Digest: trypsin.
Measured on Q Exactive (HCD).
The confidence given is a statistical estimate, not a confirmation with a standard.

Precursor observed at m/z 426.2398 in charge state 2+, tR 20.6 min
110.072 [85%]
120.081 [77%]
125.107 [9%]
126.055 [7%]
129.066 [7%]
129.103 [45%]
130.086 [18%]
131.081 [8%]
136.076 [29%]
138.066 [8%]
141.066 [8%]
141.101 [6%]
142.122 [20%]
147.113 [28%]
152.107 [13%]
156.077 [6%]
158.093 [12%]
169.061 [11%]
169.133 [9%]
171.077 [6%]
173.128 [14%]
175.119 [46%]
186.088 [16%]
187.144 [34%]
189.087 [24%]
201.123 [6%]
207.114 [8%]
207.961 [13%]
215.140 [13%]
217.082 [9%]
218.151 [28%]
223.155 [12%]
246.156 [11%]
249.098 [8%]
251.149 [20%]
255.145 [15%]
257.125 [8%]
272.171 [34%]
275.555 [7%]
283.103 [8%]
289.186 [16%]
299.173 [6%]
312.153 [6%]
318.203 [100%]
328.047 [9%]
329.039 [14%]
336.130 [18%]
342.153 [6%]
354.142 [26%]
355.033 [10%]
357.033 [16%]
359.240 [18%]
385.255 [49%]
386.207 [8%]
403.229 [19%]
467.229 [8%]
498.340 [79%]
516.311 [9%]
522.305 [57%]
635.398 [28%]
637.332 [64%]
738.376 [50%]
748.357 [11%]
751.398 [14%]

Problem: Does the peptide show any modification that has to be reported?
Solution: Yes. Mods: acetylation on the N-terminus.

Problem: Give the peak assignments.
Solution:
  175.119 y1 +R
  385.255 y3 +PI
  498.340 y4 +L
  635.398 y5 +H
  318.203 y5++
  217.082 b2 +[+42.0106]-SS
  354.142 b3 +H
  467.229 b4 +L
  158.093 y1-NH3
  336.130 b3-H2O
  189.087 a2
  110.072 Imm-H

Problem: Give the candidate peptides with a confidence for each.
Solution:
1. [+42.0106]-SSHLPIR | fairly confident

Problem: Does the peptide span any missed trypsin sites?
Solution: Zero.

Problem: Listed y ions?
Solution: y1, y3, y4 and y5.

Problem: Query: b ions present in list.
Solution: b2, b3 and b4.